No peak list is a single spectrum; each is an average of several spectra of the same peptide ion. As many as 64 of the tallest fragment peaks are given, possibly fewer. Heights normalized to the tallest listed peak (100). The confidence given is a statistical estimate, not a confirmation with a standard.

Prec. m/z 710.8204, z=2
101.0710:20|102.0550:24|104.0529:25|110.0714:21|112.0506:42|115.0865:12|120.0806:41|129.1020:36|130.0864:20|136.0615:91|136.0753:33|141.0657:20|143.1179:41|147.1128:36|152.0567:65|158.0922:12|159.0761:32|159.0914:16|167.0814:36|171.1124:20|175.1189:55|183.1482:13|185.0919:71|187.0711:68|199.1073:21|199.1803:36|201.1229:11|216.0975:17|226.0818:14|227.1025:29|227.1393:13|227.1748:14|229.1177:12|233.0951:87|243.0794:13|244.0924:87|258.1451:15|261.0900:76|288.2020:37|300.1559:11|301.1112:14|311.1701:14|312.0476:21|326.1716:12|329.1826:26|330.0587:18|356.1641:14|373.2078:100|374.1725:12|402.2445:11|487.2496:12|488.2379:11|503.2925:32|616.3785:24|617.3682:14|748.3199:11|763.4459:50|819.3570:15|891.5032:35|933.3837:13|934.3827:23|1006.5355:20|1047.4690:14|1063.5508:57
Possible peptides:
#1 EMLLDAMEN[+0.9840]PEK | 99%
Modifications: deamidation on N9 | Molecular formula: C59H97N13O23S2 | Calculated monoisotopic mass: 1419.6262 Da | Protein: Formate acetyltransferase 1 (pflB, P09373) | Position in protein: 714-725 | Taxon: Escherichia coli | Residues the ladder does not order: E1-M2, M7-E8, P10-E11
Identified fragments: {"102.0550": "a1", "104.0529": "imm. M", "129.1020": "y1-H2O", "130.0864": "y1-NH3", "147.1128": "y1", "233.0951": "a2", "243.0794": "b2-H2O", "258.1451": "y2-H2O", "261.0900": "b2", "300.1559": "internal LDA", "356.1641": "b3-H2O", "373.2078": "y3", "374.1725": "b3", "488.2379": "y4", "748.3199": "y6", "819.3570": "y7", "934.3827": "y8", "1047.4690": "y9"}

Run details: The sample material stems from Escherichia coli. The fragmentation method was HCD.